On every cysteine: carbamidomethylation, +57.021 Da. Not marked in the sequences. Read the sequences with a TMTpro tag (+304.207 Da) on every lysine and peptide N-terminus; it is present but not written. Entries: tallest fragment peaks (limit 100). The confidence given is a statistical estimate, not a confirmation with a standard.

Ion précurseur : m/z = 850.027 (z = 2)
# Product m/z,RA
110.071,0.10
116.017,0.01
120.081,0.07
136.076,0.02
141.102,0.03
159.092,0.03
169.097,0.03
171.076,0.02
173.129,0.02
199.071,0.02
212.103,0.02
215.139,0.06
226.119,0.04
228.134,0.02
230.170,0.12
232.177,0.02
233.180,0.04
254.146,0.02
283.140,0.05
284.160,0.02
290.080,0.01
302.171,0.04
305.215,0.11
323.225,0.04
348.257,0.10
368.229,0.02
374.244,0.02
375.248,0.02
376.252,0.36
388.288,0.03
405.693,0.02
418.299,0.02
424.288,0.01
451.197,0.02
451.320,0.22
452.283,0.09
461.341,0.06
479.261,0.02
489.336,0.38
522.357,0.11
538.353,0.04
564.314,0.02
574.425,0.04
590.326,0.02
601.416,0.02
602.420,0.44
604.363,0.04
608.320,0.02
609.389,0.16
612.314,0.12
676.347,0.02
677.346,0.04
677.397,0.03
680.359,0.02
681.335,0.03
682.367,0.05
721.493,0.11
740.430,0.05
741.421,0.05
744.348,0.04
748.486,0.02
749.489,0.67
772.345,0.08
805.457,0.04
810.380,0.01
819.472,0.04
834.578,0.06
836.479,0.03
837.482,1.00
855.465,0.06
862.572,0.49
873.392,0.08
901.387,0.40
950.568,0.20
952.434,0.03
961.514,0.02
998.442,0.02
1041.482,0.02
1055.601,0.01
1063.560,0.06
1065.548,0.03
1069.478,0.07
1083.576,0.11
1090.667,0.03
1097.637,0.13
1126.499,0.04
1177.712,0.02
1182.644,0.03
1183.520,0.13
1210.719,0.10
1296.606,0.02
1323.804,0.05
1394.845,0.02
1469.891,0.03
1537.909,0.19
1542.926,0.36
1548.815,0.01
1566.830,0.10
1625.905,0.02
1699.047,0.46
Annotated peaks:
m/z 837.482: y5
m/z 749.489: b4
m/z 862.572: b5
m/z 1699.047: p
m/z 602.420: b3
m/z 489.336: b2
m/z 376.252: b1
m/z 451.320: y1
m/z 950.568: y6
m/z 609.389: y3
m/z 1097.637: y7
m/z 305.215: whole tag
m/z 721.493: a4
m/z 522.357: y2
m/z 348.257: a1
m/z 1210.719: y8
m/z 120.081: immonium F
m/z 834.578: a5
m/z 461.341: a2
m/z 740.430: y4
m/z 1323.804: y9
m/z 574.425: a3
m/z 819.472: y5-H2O
m/z 1090.667: b7
m/z 374.244: int. ILF
Call: AILFLPMSAK
Certainty: confident
Not ruled out: n/a
Modified residues: only the fixed ones; Elemental formula: C68[13C]14H137N13[15N]4O18S; Calculated mass: 1698.0399 Da; Matched intensity: 60%; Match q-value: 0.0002; Organism: Rattus norvegicus

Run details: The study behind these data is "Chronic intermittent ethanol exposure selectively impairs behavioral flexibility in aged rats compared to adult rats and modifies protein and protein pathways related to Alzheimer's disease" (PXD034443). Sample organism: Rattus norvegicus. Sample conditions: material: hippocampus; time: young adult (8 weeks old at start); tmt mix: ethanol gavage and water gavage rats; fraction: 7. Protease for the digest: trypsin. The experiment used Q Exactive HF as its mass spectrometer.